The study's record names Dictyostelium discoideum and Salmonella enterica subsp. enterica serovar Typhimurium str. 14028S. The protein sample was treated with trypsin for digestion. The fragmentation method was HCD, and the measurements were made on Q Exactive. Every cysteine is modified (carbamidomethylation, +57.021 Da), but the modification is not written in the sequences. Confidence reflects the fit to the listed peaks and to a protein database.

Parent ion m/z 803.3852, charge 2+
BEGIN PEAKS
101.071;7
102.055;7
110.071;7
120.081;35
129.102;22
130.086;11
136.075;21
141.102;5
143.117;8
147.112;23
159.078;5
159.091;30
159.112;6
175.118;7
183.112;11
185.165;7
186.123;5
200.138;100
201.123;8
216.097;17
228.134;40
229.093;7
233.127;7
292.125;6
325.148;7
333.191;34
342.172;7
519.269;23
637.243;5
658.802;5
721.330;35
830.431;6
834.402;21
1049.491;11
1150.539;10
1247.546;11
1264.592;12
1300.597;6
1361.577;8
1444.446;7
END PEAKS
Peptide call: NLNNTNTISDWWK (almost certain)
Molecular formula: C71H104N20O23 | Monoisotopic mass: 1604.7583 Da | Bonds covered: 9 of 12 | Protein's organism: Dictyostelium discoideum | Measured neutral mass: 1604.756 Da | Order taken from the database: N1-L2, N6-T7, S9-D10
Assigned peaks: y1-H2O = 129.102, y1-NH3 = 130.086, y1 = 147.112, imm W = 159.091, int(IS-H2O) = 183.112, a2 = 200.138, int(IS) = 201.123, int(NT) = 216.097, b2 = 228.134, int(NN) = 229.093, b3-NH3 = 325.148, y2 = 333.191, b3 = 342.172, y3 = 519.269, y5 = 721.330, y6 = 834.402, y8 = 1049.491, y9 = 1150.539, y10-NH3 = 1247.546, y10 = 1264.592